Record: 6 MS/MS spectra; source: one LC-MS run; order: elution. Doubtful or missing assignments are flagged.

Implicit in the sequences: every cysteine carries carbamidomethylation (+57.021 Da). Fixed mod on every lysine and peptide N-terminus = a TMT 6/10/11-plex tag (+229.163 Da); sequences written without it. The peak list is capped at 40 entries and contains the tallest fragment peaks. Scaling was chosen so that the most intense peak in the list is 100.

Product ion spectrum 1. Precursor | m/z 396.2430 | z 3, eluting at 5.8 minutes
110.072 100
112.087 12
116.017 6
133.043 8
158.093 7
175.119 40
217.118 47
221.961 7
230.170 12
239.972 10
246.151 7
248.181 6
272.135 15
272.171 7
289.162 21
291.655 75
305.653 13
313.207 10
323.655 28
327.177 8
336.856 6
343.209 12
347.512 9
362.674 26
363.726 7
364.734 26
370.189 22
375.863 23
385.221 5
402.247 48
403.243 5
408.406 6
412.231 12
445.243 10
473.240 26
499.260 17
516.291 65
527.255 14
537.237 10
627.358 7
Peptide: not identified
Measured neutral mass: 1185.707 Da

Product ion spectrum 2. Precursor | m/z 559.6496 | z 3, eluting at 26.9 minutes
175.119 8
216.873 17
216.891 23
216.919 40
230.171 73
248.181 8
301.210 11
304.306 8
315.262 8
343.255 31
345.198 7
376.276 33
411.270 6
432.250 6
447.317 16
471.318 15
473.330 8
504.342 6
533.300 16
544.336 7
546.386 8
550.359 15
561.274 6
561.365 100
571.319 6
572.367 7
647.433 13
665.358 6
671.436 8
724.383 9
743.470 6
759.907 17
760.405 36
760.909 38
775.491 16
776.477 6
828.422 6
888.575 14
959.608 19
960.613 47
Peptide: no peptide assigned
Measured neutral mass: 1675.927 Da

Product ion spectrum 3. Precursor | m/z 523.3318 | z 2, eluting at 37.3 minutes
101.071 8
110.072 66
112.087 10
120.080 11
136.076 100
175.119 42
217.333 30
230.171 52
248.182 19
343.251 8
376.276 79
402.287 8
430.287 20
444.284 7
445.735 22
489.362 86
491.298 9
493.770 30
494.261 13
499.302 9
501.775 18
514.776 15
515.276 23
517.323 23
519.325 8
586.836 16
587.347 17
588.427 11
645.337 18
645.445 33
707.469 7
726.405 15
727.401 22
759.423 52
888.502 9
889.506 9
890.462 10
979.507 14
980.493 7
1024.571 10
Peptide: unidentified
Measured neutral mass: 1044.649 Da

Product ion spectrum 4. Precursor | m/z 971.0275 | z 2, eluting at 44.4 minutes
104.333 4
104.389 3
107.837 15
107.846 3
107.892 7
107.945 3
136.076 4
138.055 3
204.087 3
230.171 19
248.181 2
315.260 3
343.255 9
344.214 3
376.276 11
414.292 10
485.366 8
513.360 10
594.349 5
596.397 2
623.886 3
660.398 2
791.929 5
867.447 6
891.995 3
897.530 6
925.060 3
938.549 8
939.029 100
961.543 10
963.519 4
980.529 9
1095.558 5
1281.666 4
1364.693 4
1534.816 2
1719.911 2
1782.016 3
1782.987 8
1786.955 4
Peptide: VPFSSVTM[Oxidation]DQEVK, 0.40 or something else, 0.60
Measured neutral mass: 1940.040 Da
Marked peaks:
104.333 4 ?
104.389 3 ?
107.837 15 ?
107.846 3 ?
107.892 7 ?
107.945 3 ?
136.076 4 ?
138.055 3 ?
204.087 3 ?
230.171 19 cleaved tag
248.181 2 ?
315.260 3 ?
343.255 9 ?
344.214 3 ?
376.276 11 y1
414.292 10 ?
485.366 8 ?
513.360 10 ?
594.349 5 ?
596.397 2 ?
623.886 3 ?
660.398 2 b4
791.929 5 ?
867.447 6 ?
891.995 3 ?
897.530 6 ?
925.060 3 ?
938.549 8 ?
939.029 100 prec-64(2+)
961.543 10 ?
963.519 4 ?
980.529 9 ?
1095.558 5 y7
1281.666 4 y9
1364.693 4 ?
1534.816 2 ?
1719.911 2 ?
1782.016 3 ?
1782.987 8 ?
1786.955 4 ?

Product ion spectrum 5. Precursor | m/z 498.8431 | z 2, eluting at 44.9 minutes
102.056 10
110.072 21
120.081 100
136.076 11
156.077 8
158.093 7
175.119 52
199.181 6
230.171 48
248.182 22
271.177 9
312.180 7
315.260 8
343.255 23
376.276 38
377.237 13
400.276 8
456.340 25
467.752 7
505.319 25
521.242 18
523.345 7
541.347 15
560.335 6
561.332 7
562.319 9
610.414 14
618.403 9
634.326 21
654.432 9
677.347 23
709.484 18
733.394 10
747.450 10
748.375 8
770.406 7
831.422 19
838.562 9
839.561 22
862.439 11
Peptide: LLPGVLR, 0.75 or something else, 0.25
Measured neutral mass: 995.672 Da
Marked peaks:
102.056 10 ?
110.072 21 ?
120.081 100 ?
136.076 11 ?
156.077 8 ?
158.093 7 y1-17
175.119 52 y1
199.181 6 ?
230.171 48 cleaved tag
248.182 22 ?
271.177 9 y5(2+)
312.180 7 ?
315.260 8 a1
343.255 23 b1
376.276 38 ?
377.237 13 ?
400.276 8 ?
456.340 25 b2
467.752 7 ?
505.319 25 ?
521.242 18 ?
523.345 7 ?
541.347 15 y5
560.335 6 ?
561.332 7 ?
562.319 9 ?
610.414 14 b4
618.403 9 ?
634.326 21 ?
654.432 9 y6
677.347 23 ?
709.484 18 b5
733.394 10 ?
747.450 10 ?
748.375 8 ?
770.406 7 ?
831.422 19 ?
838.562 9 ?
839.561 22 ?
862.439 11 ?

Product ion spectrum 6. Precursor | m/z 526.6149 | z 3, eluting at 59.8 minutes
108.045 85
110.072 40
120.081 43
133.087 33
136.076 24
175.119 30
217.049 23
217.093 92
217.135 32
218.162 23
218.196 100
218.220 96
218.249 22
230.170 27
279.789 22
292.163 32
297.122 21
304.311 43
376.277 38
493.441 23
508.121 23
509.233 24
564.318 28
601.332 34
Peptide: no confident match
Measured neutral mass: 1576.823 Da

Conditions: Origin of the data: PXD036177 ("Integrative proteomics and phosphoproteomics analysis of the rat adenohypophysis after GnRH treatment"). Sample source (organism): Rattus norvegicus. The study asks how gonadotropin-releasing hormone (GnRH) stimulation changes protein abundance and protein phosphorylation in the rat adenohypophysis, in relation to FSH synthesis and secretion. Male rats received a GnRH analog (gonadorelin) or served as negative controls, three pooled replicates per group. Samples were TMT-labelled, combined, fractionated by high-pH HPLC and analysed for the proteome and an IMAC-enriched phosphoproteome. The sample: material: adenohypophysis; multiplexed conditions: negative control and GnRH (gonadorelin) treated. The peptides come from proteins digested with trypsin. The mass spectrometer used was Q Exactive HF, with HCD as the fragmentation method.